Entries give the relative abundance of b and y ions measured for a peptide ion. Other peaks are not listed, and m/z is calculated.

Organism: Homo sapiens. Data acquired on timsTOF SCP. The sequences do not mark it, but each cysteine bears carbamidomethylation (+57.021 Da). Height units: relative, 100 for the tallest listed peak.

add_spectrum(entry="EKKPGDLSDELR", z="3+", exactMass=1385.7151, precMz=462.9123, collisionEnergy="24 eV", mz_values=np.array([288.203, 366.698, 417.246, 532.273, 565.296, 619.305, 732.389, 904.437]), intensity_values=np.array([83, 100, 68, 73, 82, 70, 79, 39]), ion=["y2", "y6^2", "y3", "y4", "y10^2", "y5", "y6", "y8"])

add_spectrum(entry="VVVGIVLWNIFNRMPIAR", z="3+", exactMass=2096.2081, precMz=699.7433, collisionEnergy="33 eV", mz_values=np.array([429.242, 456.293, 468.318, 709.380, 765.922, 815.456, 900.509, 950.043]), intensity_values=np.array([100, 61, 55, 56, 78, 63, 87, 57]), ion=["y7^2", "y4", "b5", "y11^2", "y12^2", "y13^2", "y15^2", "y16^2"])

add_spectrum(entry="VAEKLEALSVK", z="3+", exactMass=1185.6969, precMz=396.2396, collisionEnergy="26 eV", mz_values=np.array([333.213, 428.250, 444.282, 446.297, 508.803, 517.334, 541.334, 544.322, 646.377, 759.461, 887.556, 941.530, 1016.599]), intensity_values=np.array([68, 44, 96, 32, 59, 96, 39, 76, 100, 61, 57, 44, 34]), ion=["y3", "b4", "y8^2", "y4", "y9^2", "y5", "b5", "y10^2", "y6", "y7", "y8", "b9", "y9"])